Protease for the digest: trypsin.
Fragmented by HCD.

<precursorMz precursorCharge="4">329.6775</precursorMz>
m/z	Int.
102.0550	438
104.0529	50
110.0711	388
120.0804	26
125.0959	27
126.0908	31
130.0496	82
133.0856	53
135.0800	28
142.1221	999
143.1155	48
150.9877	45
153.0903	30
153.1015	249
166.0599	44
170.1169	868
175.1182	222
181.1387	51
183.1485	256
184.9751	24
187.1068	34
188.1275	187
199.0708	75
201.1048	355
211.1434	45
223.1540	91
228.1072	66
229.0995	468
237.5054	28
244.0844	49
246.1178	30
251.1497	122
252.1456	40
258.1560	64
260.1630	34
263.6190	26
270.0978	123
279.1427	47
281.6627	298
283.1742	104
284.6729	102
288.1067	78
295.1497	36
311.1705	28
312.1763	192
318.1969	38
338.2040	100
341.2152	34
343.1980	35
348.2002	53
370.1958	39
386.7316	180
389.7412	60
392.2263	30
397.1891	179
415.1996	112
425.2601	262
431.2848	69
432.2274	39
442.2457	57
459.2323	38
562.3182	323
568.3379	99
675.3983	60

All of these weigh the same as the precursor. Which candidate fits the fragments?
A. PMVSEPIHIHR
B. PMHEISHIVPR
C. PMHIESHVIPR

Selected: A, PMVSEPIHIHR.

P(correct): 0.99
Peaks accounted for: 175.1182 = y1 | 312.1763 = y2 | 425.2601 = y3 | 562.3182 = y4 | 281.6627 = y4²⁺ | 675.3983 = y5 | 338.2040 = y5²⁺ | 386.7316 = y6²⁺ | 258.1560 = y6³⁺ | 229.0995 = b2 | 415.1996 = b4 | 295.1497 = y2-NH3 | 442.2457 = y7-H2O²⁺ | 397.1891 = b4-H2O | 201.1048 = a2 | 348.2002 = int(PIH) | 102.0550 = Imm-E | 104.0529 = Imm-M | 110.0711 = Imm-H